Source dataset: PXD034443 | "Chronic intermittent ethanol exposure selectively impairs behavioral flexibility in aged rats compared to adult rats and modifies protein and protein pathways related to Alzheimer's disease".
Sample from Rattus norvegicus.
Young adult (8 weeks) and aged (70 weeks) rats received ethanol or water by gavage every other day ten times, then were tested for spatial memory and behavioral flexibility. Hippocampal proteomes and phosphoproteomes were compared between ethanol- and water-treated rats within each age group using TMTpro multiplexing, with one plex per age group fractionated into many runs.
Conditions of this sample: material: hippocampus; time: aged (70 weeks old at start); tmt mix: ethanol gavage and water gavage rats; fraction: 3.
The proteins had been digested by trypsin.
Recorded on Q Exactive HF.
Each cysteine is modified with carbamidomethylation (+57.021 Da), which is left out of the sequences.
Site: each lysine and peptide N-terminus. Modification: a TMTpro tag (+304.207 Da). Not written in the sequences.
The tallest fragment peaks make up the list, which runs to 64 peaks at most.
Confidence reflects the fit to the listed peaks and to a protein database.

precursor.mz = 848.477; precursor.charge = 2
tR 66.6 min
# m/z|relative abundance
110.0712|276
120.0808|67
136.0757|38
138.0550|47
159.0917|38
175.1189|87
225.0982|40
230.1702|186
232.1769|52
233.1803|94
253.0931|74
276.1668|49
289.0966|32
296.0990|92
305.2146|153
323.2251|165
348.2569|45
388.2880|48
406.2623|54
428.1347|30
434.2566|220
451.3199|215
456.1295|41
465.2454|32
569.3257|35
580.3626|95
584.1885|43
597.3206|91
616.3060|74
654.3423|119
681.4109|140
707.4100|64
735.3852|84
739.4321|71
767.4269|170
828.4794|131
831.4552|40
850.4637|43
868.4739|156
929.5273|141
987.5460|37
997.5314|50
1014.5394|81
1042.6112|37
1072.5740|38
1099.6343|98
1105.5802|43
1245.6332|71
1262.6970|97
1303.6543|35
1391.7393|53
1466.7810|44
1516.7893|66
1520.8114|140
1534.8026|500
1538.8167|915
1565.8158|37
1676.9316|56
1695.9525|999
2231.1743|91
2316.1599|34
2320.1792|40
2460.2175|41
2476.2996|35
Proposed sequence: EYGLTFTEK
Posterior probability: 0.99
Mods: only the fixed ones; Calculated monoisotopic mass: 1694.9376 Da; Backbone bonds with an ion: 8 of 8; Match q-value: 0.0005; Observed mass: 1694.939 Da; Cleavage: one end was not made by the enzyme; Stretches of unproven order: none
Annotated peaks: 451.3199 -> y1+, 580.3626 -> y2+, 681.4109 -> y3+, 828.4794 -> y4+, 929.5273 -> y5+, 1042.6112 -> y6+, 1099.6343 -> y7+, 1262.6970 -> y8+, 434.2566 -> b1+, 597.3206 -> b2+, 654.3423 -> b3+, 767.4269 -> b4+, 868.4739 -> b5+, 1245.6332 -> b8+, 850.4637 -> b5-H2O+, 997.5314 -> b6-H2O+, 406.2623 -> a1+, 569.3257 -> a2+, 739.4321 -> a4+, 1695.9525 -> prec+, 120.0808 -> imm F, 136.0757 -> imm Y, 305.2146 -> whole tag